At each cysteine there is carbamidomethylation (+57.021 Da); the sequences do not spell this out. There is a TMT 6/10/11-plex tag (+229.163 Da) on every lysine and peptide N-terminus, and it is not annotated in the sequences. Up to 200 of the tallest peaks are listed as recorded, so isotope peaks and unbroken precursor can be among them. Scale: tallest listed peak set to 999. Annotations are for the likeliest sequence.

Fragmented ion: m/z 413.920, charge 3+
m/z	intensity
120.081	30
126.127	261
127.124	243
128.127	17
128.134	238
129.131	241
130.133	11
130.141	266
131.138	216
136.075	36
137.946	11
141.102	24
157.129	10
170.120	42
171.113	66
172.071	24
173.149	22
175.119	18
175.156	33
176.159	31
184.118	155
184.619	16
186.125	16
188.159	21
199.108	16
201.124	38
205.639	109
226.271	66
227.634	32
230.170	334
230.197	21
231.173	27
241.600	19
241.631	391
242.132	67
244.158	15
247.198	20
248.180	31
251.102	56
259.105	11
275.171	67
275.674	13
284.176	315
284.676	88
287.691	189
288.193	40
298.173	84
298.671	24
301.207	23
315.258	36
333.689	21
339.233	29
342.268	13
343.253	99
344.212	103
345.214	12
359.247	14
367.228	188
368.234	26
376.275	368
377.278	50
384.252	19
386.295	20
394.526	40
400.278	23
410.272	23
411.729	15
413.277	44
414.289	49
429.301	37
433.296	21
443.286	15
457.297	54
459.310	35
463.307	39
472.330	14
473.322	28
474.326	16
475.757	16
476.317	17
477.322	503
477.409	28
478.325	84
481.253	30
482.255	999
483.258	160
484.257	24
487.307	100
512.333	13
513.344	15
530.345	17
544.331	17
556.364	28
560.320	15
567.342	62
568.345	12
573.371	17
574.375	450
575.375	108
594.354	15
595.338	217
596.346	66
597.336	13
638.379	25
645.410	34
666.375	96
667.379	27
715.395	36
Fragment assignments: 376.28 y1 +K, 477.32 y2 +T, 574.38 y3 +P, 287.69 y3++, 645.41 y4 +A, 367.23 b1 +H, 184.12 b1++, 482.26 b2 +D, 241.63 b2++, 595.34 b3 +L, 298.17 b3++, 666.38 b4 +A, 333.69 b4++, 359.25 y1-NH3, 459.31 y2-H2O, 556.36 y3-H2O, 339.23 a1, 567.34 a3, 638.38 a4, 171.11 int PT-CO, 199.11 int PT, 230.17 cleaved tag, 126.13 reporter, 127.12 reporter, 128.13 reporter, 128.13 reporter, 129.13 reporter, 130.13 reporter, 130.14 reporter, 131.14 reporter, 184.62 b1++ isotope, 231.17 cleaved tag isotope, 242.13 b2++ isotope, 288.19 y3++ isotope, 368.23 b1 isotope, 377.28 y1 isotope, 478.33 y2 isotope, 483.26 b2 isotope, 484.26 b2 2nd isotope, 568.35 a3 isotope, 575.38 y3 isotope, 596.35 b3 isotope, 667.38 b4 isotope
Candidates, best first:
- HDLAPTK [99%]
Calculated monoisotopic mass: 1238.7389 Da; Intensity explained: 74%; Bonds covered: 6 of 6; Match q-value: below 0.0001; From protein: Leukocyte receptor cluster member 8 (LENG8, Q96PV6)

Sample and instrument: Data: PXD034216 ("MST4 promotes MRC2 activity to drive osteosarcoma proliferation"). The specimen is from Homo sapiens. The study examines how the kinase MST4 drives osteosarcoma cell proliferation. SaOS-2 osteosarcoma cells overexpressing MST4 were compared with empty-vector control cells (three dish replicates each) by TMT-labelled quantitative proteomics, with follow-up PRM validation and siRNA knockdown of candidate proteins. Conditions of this sample: strain: SaOS-2; material: osteosarcoma cells; tmt mix: MST4 overexpression and empty vector control, three replicates each. The peptides come from proteins digested with trypsin. These are HCD spectra acquired on Orbitrap Fusion.